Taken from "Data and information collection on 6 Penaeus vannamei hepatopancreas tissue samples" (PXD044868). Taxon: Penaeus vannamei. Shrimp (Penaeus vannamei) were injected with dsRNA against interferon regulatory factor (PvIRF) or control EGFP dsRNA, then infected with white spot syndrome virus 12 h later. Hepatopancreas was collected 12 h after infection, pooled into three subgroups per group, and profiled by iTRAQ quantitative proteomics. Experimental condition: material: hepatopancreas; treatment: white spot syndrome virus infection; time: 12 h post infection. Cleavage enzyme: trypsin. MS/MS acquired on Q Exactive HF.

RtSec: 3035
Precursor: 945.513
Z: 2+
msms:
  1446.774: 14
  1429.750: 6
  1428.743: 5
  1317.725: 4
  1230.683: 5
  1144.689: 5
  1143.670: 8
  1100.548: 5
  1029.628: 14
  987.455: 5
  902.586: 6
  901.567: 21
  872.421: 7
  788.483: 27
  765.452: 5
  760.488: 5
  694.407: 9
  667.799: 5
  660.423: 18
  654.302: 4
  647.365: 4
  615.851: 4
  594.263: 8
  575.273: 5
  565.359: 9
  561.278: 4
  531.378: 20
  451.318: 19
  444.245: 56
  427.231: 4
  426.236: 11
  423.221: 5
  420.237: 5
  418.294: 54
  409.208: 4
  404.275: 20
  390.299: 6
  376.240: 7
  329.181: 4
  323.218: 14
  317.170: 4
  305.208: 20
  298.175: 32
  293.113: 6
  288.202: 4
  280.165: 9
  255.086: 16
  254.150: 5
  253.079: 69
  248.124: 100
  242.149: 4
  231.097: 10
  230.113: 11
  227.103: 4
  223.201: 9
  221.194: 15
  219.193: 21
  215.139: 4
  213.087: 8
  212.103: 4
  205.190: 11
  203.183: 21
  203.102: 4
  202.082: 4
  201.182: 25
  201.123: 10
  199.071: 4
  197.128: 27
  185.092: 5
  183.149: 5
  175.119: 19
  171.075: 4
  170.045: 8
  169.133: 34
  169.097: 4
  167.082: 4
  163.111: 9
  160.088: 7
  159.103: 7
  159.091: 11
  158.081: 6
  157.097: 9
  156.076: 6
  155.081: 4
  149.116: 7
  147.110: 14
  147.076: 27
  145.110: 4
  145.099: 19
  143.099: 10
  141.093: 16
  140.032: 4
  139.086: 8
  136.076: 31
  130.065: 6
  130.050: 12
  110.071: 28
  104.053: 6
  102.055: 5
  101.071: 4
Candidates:
#1 [iTRAQ8plex]-LLEQLQNSSEPVTQ: confident
Modified residues: an iTRAQ 8-plex tag on the N-terminus; Intensity explained: 39%; Organism: Penaeus vannamei; Observed mass: 1889.011 Da; Order taken from the database: P11-V12
Annotation:
147.076: y1 +Q
248.124: y2 +T
444.245: y4 +PV
418.294: b1 +[iTRAQ8plex]-L
531.378: b2 +L
660.423: b3 +E
788.483: b4 +Q
901.567: b5 +L
1029.628: b6 +Q
1143.670: b7 +N
1230.683: b8 +S
1317.725: b9 +S
1446.774: b10 +E
130.050: y1-NH3
230.113: y2-H2O
231.097: y2-NH3
329.181: y3-H2O
426.236: y4-H2O
1428.743: b10-H2O
1429.750: b10-NH3
390.299: a1
760.488: a4
280.165: int(PVT-H2O)
298.175: int(PVT)
101.071: immonium Q
102.055: immonium E